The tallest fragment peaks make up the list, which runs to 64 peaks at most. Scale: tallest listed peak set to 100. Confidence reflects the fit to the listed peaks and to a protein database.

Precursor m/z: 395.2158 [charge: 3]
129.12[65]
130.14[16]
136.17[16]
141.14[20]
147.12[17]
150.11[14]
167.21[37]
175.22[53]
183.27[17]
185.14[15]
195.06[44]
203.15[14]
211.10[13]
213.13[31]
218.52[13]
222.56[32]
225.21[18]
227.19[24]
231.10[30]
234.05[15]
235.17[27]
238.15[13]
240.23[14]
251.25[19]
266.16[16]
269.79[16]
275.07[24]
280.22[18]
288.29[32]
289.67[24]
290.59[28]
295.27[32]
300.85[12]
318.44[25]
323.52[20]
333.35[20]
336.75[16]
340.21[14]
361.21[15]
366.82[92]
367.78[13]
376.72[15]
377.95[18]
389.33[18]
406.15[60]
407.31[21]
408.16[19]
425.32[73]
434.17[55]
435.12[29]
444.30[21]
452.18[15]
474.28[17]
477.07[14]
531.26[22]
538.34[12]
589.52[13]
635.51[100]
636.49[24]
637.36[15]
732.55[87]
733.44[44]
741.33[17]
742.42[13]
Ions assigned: y1 +R = 175.22, y2 +L = 288.29, y3 +H = 425.32, y4 +L = 538.34, y5 +P = 635.51, y5++ = 318.44, y6 +P = 732.55, y6++ = 366.82, b5 = 452.18, b3-H2O = 240.23, b6-H2O = 531.26, y5 isotope = 636.49, y6 isotope = 733.44
Peptide call: EGAGHPPLHLR
Estimated confidence: 99%
Other possibilities: -
Mass error: -0.2 ppm
Intensity explained: 35%
Bonds covered: 6 of 10
Taxon: Homo sapiens
Measured neutral mass: 1182.626 Da
Order taken from the database: E1-H5

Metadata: The sample was obtained from Homo sapiens. Conditions of this sample: material: cerebrospinal fluid; time: first demyelinating attack. Enzyme: trypsin. Run on Orbitrap Fusion. Fragment masses are of low resolution, good to about 0.5 m/z.